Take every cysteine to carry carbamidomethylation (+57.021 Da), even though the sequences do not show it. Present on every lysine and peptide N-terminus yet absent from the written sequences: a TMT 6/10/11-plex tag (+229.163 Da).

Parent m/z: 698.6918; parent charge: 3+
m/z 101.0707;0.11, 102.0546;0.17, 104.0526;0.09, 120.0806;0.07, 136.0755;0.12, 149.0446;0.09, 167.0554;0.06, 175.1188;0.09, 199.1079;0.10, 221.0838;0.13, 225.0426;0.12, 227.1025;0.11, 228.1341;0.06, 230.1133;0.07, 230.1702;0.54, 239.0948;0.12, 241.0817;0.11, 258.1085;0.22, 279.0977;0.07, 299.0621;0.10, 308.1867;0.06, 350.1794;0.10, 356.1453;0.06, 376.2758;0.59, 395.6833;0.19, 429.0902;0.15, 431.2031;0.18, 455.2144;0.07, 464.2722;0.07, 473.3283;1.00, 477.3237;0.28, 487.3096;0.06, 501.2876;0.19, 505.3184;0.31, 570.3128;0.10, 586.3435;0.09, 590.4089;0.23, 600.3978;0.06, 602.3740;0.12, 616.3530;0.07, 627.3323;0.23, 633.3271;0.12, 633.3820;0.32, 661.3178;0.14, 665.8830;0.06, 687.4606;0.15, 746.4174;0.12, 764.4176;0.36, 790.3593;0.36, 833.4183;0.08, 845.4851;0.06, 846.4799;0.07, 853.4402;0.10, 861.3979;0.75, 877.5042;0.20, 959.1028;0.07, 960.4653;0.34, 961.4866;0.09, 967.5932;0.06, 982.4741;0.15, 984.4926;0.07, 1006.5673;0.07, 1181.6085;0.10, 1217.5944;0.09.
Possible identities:
1) AEACEAVQEIMQEK (confidence 0.99)
Formula: C82[13C]8H150N20[15N]2O30S2
Calculated mass: 2093.0539 Da
Precursor error: -0.1 ppm
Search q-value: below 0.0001
Protein: Trifunctional purine biosynthetic protein adenosine-3 (Gart, A6JLG8)
Protein positions: 165-178
Species: Rattus norvegicus
Matched peaks: {"376.2758": "y1", "505.3184": "y2", "633.3820": "y3", "764.4176": "y4", "877.5042": "y5", "501.2876": "b3", "661.3178": "b4", "790.3593": "b5", "861.3979": "b6", "960.4653": "b7", "487.3096": "y2-H2O", "616.3530": "y3-NH3", "308.1867": "y3-H2O^2+", "633.3271": "a4", "101.0707": "imm Q", "102.0546": "imm E", "104.0526": "imm M", "230.1702": "tag ion"}

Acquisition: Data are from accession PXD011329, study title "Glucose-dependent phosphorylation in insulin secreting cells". Sample from Rattus norvegicus. RIPA lysis, TCEP reduction, iodoacetamide alkylation, methanol/chloroform precipitation, trypsin/LysC digestion, TMT10plex labelling and pooling, TiO2 phosphopeptide enrichment; nano RP-LC MS/MS on an LTQ Orbitrap Elite with C18 PepMap columns. Sample conditions: strain: INS-1E; material: cell lysate; medium: Krebs-Ringer bicarbonate HEPES buffer; multiplexed conditions: high glucose 16.7 mM and low glucose 2.5 mM at 5, 30 and 60 min. The proteins had been digested by trypsin. Instrument for these spectra: LTQ Orbitrap Elite.